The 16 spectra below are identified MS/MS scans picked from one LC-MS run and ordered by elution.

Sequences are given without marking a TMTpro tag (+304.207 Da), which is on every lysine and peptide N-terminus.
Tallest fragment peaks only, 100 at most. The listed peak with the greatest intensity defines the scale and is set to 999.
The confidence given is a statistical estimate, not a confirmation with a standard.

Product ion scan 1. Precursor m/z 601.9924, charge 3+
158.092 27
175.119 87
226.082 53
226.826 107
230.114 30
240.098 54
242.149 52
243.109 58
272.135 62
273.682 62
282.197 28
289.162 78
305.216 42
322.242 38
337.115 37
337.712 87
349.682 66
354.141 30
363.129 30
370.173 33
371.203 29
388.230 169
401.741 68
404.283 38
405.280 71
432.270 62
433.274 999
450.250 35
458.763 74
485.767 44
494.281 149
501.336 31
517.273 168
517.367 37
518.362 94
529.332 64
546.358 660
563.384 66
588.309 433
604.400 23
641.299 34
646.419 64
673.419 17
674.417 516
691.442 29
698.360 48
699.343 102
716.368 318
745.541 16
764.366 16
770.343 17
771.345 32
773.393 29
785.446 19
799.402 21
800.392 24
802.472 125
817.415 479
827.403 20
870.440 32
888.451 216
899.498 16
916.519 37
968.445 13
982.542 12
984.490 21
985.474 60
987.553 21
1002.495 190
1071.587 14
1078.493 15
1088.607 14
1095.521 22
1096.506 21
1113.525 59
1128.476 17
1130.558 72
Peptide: QLQQNATQAEVNR
Estimated confidence: confident, 99%
Ion assignments: y1 at 175.119, y2 at 289.162, y3 at 388.230, y4 at 517.273, y5 at 588.309, y6 at 716.368, y7 at 817.415, y8 at 888.451, y9 at 1002.495, y10 at 1130.558, b1 at 433.274, b2 at 546.358, b3 at 674.417, b4 at 802.472, b5 at 916.519, b6 at 987.553, b7 at 1088.607, y1-17 at 158.092, y2-17 at 272.135, y3-17 at 371.203, y6-18 at 698.360, y6-17 at 699.343, y6-18^2 at 349.682, y7-18 at 799.402, y7-17 at 800.392, y8-18 at 870.440, y9-18 at 984.490, y9-17 at 985.474, y10-17 at 1113.525, b2-17 at 529.332, b4-17 at 785.446, b5-17 at 899.498, a1 at 405.280, a2 at 518.362, a3 at 646.419, int TQ at 230.114, int LQ at 242.149, int QN at 243.109, cleaved tag at 305.216

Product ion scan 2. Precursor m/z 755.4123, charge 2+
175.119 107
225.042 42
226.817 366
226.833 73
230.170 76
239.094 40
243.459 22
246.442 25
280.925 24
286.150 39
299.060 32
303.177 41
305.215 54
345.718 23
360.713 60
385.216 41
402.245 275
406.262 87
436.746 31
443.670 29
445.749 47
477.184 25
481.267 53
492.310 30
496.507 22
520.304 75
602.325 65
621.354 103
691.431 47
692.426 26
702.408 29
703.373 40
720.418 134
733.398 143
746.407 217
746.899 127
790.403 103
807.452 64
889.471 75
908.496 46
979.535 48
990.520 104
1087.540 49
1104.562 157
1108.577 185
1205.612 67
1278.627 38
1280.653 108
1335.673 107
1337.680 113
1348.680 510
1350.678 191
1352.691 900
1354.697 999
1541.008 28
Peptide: TNTVSTAEVGAR
Estimated confidence: confident, 99%
Ion assignments: y1 at 175.119, y3 at 303.177, y4 at 402.245, y6 at 602.325, y7 at 703.373, y8 at 790.403, y9 at 889.471, y10 at 990.520, y11 at 1104.562, b1 at 406.262, b2 at 520.304, b3 at 621.354, b4 at 720.418, b5 at 807.452, b6 at 908.496, b7 at 979.535, b8 at 1108.577, y3-17 at 286.150, y4-17 at 385.216, y11-17 at 1087.540, b4-18 at 702.408, a2 at 492.310, a4 at 692.426, prec-18^2 at 746.407, prec-17^2 at 746.899, cleaved tag at 305.215

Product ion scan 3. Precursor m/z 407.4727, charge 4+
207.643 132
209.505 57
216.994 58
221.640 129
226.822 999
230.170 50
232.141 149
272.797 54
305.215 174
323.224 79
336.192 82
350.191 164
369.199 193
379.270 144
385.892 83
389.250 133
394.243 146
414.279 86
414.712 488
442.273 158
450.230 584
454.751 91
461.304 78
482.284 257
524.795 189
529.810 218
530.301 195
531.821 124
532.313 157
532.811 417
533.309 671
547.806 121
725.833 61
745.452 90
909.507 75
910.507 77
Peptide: HEQEAFVLHGR
Estimated confidence: confident, 99%
Ion assignments: y2 at 232.141, y3 at 369.199, y4 at 482.284, b1 at 442.273, b1^2 at 221.640, b3^2 at 350.191, b4^2 at 414.712, b5^2 at 450.230, a1 at 414.279, cleaved tag at 305.215

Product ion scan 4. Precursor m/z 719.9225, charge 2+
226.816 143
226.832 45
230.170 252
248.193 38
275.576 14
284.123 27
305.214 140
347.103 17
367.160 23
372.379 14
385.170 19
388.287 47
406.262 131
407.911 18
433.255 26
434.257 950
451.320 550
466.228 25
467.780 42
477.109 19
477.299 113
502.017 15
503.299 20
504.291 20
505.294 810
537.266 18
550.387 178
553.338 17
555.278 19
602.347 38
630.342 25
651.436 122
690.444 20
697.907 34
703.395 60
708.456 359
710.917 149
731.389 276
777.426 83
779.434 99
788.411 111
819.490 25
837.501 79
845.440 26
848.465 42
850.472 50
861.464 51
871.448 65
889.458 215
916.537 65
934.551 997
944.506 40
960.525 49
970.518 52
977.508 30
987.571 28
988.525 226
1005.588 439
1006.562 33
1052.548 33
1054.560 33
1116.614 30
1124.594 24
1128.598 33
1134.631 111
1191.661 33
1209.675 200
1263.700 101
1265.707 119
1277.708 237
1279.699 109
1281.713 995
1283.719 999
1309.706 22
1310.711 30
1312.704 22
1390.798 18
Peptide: EAPEGTVK
Estimated confidence: confident, 99%
Ion assignments: y1 at 451.320, y2 at 550.387, y3 at 651.436, y4 at 708.456, y5 at 837.501, y6 at 934.551, y6^2 at 467.780, y7 at 1005.588, y7^2 at 503.299, b1 at 434.257, b2 at 505.294, b3 at 602.347, b4 at 731.389, b5 at 788.411, b6 at 889.458, b7 at 988.525, y4-18 at 690.444, y5-18 at 819.490, y6-18 at 916.537, y7-18 at 987.571, b6-18 at 871.448, b7-18 at 970.518, a1 at 406.262, a2 at 477.299, a4 at 703.395, a6 at 861.464, a7 at 960.525, prec-18^2 at 710.917, int PEG at 284.123, int PEGT at 385.170, cleaved tag at 305.214

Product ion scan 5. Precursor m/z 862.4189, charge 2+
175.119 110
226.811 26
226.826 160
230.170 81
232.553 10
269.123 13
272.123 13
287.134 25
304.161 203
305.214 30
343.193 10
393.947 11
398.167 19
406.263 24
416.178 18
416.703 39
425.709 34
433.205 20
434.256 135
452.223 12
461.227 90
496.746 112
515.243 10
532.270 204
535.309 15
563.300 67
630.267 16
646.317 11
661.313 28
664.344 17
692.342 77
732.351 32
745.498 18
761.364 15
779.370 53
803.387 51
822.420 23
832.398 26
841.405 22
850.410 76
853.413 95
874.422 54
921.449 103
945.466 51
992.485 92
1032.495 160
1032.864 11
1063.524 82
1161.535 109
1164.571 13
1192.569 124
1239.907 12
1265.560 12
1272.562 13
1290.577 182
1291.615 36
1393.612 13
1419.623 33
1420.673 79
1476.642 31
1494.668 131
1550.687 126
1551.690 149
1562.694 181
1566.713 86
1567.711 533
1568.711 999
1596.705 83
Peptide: EEESAAAAEVEER
Estimated confidence: confident, 99%
Ion assignments: y1 at 175.119, y2 at 304.161, y3 at 433.205, y4 at 532.270, y5 at 661.313, y6 at 732.351, y7 at 803.387, y8 at 874.422, y9 at 945.466, y10 at 1032.495, y11 at 1161.535, y12 at 1290.577, b1 at 434.256, b2 at 563.300, b3 at 692.342, b4 at 779.370, b5 at 850.410, b6 at 921.449, b7 at 992.485, b8 at 1063.524, b9 at 1192.569, b11 at 1420.673, y2-17 at 287.134, y3-17 at 416.178, y4-17 at 515.243, y12-18 at 1272.562, b4-18 at 761.364, b5-18 at 832.398, a1 at 406.263, a2 at 535.309, a3 at 664.344, a5 at 822.420, a9 at 1164.571, prec-18^2 at 853.413, int AAE at 272.123, cleaved tag at 305.214

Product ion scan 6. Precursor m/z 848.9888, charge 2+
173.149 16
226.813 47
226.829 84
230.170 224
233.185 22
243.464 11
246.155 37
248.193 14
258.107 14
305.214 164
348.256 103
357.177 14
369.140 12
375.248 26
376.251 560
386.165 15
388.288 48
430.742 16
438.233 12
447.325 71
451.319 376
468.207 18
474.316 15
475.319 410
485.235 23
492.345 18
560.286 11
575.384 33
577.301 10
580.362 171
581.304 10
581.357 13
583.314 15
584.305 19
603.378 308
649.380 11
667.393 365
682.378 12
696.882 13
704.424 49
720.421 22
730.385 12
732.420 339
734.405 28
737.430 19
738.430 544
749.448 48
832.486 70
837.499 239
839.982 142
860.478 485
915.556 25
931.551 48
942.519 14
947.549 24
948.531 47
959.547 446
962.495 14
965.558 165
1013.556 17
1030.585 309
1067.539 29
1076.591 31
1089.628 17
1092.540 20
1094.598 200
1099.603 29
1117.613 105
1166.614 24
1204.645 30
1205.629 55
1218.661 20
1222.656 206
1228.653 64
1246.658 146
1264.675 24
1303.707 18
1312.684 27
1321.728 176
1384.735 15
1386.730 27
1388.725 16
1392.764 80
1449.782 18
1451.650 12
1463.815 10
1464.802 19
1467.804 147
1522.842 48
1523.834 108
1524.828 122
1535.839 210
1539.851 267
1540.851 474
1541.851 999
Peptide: AVQEQVASEK
Estimated confidence: confident, 99%
Ion assignments: y1 at 451.319, y2 at 580.362, y3 at 667.393, y4 at 738.430, y5 at 837.499, y6 at 965.558, y7 at 1094.598, y8 at 1222.656, y9 at 1321.728, b1 at 376.251, b2 at 475.319, b3 at 603.378, b4 at 732.420, b5 at 860.478, b6 at 959.547, b7 at 1030.585, b8 at 1117.613, b9 at 1246.658, y3-18 at 649.380, y4-18 at 720.421, y6-18 at 947.549, y6-17 at 948.531, y7-18 at 1076.591, y8-18 at 1204.645, y8-17 at 1205.629, y9-18 at 1303.707, b6-17 at 942.519, b7-17 at 1013.556, b8-18 at 1099.603, b9-18 at 1228.653, a1 at 348.256, a2 at 447.325, a3 at 575.384, a4 at 704.424, a5 at 832.486, a6 at 931.551, a8 at 1089.628, a9 at 1218.661, prec-18^2 at 839.982, int QE at 258.107, int VQE at 357.177, int QEQ at 386.165, int VQEQ at 485.235, cleaved tag at 305.214

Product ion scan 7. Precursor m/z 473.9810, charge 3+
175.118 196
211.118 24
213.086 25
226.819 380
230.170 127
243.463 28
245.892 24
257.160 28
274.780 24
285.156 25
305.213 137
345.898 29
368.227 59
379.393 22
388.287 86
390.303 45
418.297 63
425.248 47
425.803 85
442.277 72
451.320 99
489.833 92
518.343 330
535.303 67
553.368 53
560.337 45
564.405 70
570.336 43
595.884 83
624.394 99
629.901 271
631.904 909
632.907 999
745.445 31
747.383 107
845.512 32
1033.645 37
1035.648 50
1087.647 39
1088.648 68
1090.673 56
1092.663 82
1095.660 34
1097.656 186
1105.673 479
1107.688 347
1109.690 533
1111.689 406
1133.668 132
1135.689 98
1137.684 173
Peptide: LKQGPIR
Estimated confidence: fairly confident, 90%
Ion assignments: y1 at 175.118, y4 at 442.277, y5 at 570.336, b1 at 418.297, b2^2 at 425.803, b3^2 at 489.833, b4^2 at 518.343, y3-17 at 368.227, y4-17 at 425.248, a1 at 390.303, cleaved tag at 305.213

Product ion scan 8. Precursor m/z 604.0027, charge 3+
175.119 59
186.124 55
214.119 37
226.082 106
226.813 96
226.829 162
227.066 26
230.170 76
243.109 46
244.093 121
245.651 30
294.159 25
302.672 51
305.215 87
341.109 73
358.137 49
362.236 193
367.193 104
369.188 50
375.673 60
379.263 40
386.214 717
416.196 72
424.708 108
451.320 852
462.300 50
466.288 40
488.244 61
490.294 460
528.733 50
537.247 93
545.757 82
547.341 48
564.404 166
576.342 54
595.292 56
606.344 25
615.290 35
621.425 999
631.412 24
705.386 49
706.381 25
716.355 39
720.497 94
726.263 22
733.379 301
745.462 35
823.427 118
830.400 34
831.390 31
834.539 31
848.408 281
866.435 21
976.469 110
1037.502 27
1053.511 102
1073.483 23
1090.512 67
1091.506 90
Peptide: GQNEDQNVGIK
Estimated confidence: confident, 99%
Ion assignments: y1 at 451.320, y2 at 564.404, y3 at 621.425, y4 at 720.497, y5 at 834.539, b1 at 362.236, b2 at 490.294, b4 at 733.379, b5 at 848.408, b6 at 976.469, b7 at 1090.512, b4-17 at 716.355, b5-18 at 830.400, b7-17 at 1073.483, a2 at 462.300, a3 at 576.342, a4 at 705.386, int NV-28 at 186.124, int NV at 214.119, int NE-18 at 226.082, int QN at 243.109, int NE at 244.093, int DQN at 358.137, cleaved tag at 305.215, b7+i at 1091.506

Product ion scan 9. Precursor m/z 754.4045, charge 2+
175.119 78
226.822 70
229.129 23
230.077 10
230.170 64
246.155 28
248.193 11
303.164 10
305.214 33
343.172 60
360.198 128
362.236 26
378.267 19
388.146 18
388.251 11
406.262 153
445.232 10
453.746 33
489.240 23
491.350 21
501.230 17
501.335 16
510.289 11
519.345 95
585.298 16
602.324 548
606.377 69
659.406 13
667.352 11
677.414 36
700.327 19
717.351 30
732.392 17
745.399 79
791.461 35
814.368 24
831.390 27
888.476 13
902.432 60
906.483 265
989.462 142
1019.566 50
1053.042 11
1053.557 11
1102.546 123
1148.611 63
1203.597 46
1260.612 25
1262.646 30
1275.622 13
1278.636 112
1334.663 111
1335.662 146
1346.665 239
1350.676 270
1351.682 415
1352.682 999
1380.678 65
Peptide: TISANDLENAR
Estimated confidence: confident, 99%
Ion assignments: y1 at 175.119, y2 at 246.155, y3 at 360.198, y4 at 489.240, y5 at 602.324, y6 at 717.351, y7 at 831.390, y8 at 902.432, y9 at 989.462, y10 at 1102.546, b1 at 406.262, b2 at 519.345, b3 at 606.377, b4 at 677.414, b5 at 791.461, b6 at 906.483, b7 at 1019.566, b8 at 1148.611, b9 at 1262.646, y2-17 at 229.129, y3-17 at 343.172, y5-17 at 585.298, y6-17 at 700.327, y7-17 at 814.368, b2-18 at 501.335, b4-18 at 659.406, b6-18 at 888.476, a1 at 378.267, a2 at 491.350, prec-18^2 at 745.399, int ND at 230.077, int SAND at 388.146, cleaved tag at 305.214

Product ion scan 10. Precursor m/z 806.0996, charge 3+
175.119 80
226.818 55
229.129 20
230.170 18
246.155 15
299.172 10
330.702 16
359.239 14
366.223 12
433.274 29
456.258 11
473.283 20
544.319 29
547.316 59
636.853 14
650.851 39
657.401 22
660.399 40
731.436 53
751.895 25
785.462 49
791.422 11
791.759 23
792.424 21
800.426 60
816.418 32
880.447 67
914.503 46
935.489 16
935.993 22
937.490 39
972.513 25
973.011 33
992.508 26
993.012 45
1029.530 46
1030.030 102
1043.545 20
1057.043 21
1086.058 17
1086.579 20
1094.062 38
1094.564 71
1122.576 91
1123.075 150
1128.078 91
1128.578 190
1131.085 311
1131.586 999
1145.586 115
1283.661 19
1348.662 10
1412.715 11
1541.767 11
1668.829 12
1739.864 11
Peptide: QNLAQQERTEEQLANIAR
Estimated confidence: confident, 99%
Ion assignments: y1 at 175.119, y2 at 246.155, y3 at 359.239, y4 at 473.283, y5 at 544.319, y6 at 657.401, y7 at 785.462, y8 at 914.503, y9 at 1043.545, y11^2 at 650.851, y16^2 at 935.489, y17^2 at 992.508, b1 at 433.274, b2 at 547.316, b3 at 660.399, b4 at 731.436, b8^2 at 636.853, b10^2 at 751.895, b11^2 at 816.418, b12^2 at 880.447, b14^2 at 972.513, b15^2 at 1029.530, y2-17 at 229.129, y4-17 at 456.258, y11-17 at 1283.661, y12-17 at 1412.715, y14-17 at 1668.829, y15-17 at 1739.864, prec-17^3 at 800.426, int NLA at 299.172, y16^2+i at 935.993, b14^2+i at 973.011, y17^2+i at 993.012, b15^2+i at 1030.030

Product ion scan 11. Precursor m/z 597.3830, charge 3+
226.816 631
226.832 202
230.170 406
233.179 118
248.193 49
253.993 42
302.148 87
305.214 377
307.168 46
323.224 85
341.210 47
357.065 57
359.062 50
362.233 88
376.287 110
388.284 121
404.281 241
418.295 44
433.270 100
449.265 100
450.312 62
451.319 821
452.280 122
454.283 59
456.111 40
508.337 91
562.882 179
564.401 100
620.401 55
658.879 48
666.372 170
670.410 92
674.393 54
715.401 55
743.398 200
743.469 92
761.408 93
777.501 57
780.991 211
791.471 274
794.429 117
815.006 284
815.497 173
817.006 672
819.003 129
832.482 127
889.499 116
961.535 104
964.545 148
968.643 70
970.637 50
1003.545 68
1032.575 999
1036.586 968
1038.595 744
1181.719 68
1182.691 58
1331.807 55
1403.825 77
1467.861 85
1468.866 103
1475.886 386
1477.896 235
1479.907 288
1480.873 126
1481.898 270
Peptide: FVDQLKK
Estimated confidence: fairly confident, 90%
Ion assignments: y1 at 451.319, y4^2 at 562.882, y5^2 at 620.401, b1 at 452.280, b3 at 666.372, b4 at 794.429, b6^2 at 670.410, b5-18 at 889.499, cleaved tag at 305.214

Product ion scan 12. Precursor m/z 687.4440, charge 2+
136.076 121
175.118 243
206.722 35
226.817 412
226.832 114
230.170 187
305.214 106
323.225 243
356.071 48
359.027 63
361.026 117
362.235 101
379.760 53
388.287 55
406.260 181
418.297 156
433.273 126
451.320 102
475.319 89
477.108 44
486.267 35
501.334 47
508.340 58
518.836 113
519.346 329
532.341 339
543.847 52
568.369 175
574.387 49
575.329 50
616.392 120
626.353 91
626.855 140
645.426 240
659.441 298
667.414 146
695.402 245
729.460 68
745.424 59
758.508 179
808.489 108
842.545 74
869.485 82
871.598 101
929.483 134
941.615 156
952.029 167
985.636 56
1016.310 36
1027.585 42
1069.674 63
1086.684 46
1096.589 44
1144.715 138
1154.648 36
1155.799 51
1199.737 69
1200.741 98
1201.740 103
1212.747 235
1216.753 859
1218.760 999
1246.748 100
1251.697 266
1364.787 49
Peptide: QVLLLNTIR
Estimated confidence: confident, 99%
Ion assignments: y1 at 175.118, y6 at 729.460, y7 at 842.545, y8 at 941.615, b1 at 433.273, b2 at 532.341, b3 at 645.426, b4 at 758.508, b5 at 871.598, b6 at 985.636, b7 at 1086.684, y4-17 at 486.267, cleaved tag at 305.214

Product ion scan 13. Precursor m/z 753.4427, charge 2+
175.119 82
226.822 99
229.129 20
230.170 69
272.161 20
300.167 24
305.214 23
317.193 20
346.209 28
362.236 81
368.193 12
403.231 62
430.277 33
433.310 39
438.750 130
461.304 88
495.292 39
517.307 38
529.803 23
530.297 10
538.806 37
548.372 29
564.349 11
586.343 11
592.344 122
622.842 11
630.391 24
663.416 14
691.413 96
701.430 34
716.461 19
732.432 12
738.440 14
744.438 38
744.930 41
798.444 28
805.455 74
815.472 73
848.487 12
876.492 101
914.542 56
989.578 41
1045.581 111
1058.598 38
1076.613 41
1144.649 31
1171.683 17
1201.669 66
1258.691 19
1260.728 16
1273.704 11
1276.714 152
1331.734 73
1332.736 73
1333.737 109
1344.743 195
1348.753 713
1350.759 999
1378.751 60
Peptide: GVMVNALSLAAR
Estimated confidence: confident, 99%
Ion assignments: y1 at 175.119, y3 at 317.193, y4 at 430.277, y5 at 517.307, y6 at 630.391, y7 at 701.430, y8 at 815.472, y9 at 914.542, y10 at 1045.581, y11 at 1144.649, b1 at 362.236, b2 at 461.304, b3 at 592.344, b4 at 691.413, b5 at 805.455, b6 at 876.492, b7 at 989.578, b8 at 1076.613, b10 at 1260.728, y2-17 at 229.129, y3-17 at 300.167, y8-17 at 798.444, b8-18 at 1058.598, b9-18 at 1171.683, a2 at 433.310, a3 at 564.349, a4 at 663.416, prec-18^2 at 744.438, prec-17^2 at 744.930, int ALS at 272.161, cleaved tag at 305.214

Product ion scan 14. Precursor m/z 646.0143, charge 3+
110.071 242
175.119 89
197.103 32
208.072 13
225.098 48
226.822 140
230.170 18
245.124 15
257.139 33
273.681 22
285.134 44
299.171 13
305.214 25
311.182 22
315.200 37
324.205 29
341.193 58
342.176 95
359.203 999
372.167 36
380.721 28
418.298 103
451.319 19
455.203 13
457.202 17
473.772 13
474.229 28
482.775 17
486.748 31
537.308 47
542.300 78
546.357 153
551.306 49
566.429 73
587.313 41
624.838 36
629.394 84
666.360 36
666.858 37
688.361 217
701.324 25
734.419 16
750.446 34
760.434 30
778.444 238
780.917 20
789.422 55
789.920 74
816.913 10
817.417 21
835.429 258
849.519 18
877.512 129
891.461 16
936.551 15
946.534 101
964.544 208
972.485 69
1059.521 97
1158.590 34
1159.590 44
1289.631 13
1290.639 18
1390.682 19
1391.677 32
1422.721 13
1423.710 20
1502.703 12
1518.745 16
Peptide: LQTMVSHFTIDPSR
Estimated confidence: confident, 99%
Ion assignments: y1 at 175.119, y3 at 359.203, y4 at 474.229, y5 at 587.313, y6 at 688.361, y7 at 835.429, y8 at 972.485, y8^2 at 486.748, y9 at 1059.521, y10 at 1158.590, y11 at 1289.631, y12 at 1390.682, y13 at 1518.745, b1 at 418.298, b2 at 546.357, b4 at 778.444, b5 at 877.512, b6 at 964.544, b7^2 at 551.306, b8^2 at 624.838, b11^2 at 789.422, y2-17 at 245.124, y3-18 at 341.193, y3-17 at 342.176, y4-17 at 457.202, y7-18 at 817.417, b3-18 at 629.394, b4-18 at 760.434, b6-18 at 946.534, b7-18^2 at 542.300, b9-18^2 at 666.360, a4 at 750.446, a5 at 849.519, a6 at 936.551, int SH-28 at 197.103, int SH at 225.098, int HF-28 at 257.139, int HF at 285.134, int SHF at 372.167, int MVSH at 455.203, imm(H) at 110.071, cleaved tag at 305.214, b9-18^2+i at 666.858, b11^2+i at 789.920, y10+i at 1159.590, y11+i at 1290.639, y12+i at 1391.677

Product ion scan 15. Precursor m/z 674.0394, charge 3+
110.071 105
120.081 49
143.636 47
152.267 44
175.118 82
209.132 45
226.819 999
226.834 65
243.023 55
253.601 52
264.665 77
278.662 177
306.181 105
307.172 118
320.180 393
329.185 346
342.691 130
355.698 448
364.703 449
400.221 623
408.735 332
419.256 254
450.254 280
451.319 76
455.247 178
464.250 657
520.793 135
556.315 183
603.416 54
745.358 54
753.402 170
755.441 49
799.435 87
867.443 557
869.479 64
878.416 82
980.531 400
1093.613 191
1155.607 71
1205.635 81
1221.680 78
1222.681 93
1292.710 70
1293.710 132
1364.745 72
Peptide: NHTAAQLINGFNFLR
Estimated confidence: confident, 99%
Ion assignments: y1 at 175.118, y6 at 753.402, y7 at 867.443, y8 at 980.531, y9 at 1093.613, y10 at 1221.680, y11 at 1292.710, b1 at 419.256, b2 at 556.315, b2^2 at 278.662, b3^2 at 329.185, b4^2 at 364.703, b5 at 799.435, b5^2 at 400.221, b6^2 at 464.250, b7^2 at 520.793, b3-18^2 at 320.180, b4-18^2 at 355.698, b6-18^2 at 455.247, imm(H) at 110.071, imm(F) at 120.081, y10+i at 1222.681

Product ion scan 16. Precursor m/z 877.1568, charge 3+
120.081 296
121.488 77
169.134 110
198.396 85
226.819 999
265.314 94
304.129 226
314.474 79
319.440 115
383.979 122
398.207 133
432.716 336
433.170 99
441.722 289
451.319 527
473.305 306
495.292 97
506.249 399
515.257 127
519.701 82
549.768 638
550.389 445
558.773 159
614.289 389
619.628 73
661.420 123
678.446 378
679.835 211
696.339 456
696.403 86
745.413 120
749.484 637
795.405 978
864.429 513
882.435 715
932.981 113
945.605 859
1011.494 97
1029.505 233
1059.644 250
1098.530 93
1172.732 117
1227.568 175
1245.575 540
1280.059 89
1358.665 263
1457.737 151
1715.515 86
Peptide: MEMVSFSELVLNPVAQVK
Estimated confidence: confident, 99%
Ion assignments: y1 at 451.319, y2 at 550.389, y3 at 678.446, y4 at 749.484, y6 at 945.605, y6^2 at 473.305, y7 at 1059.644, y8 at 1172.732, b3 at 696.339, b4 at 795.405, b5 at 882.435, b6 at 1029.505, b8 at 1245.575, b9 at 1358.665, b10 at 1457.737, y3-17 at 661.420, b5-18 at 864.429, b6-18 at 1011.494, b7-18 at 1098.530, b8-18 at 1227.568, int PVAQV at 495.292, imm(F) at 120.081

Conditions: The protein sample was treated with trypsin for digestion. The peptides were measured on Orbitrap Fusion Lumos.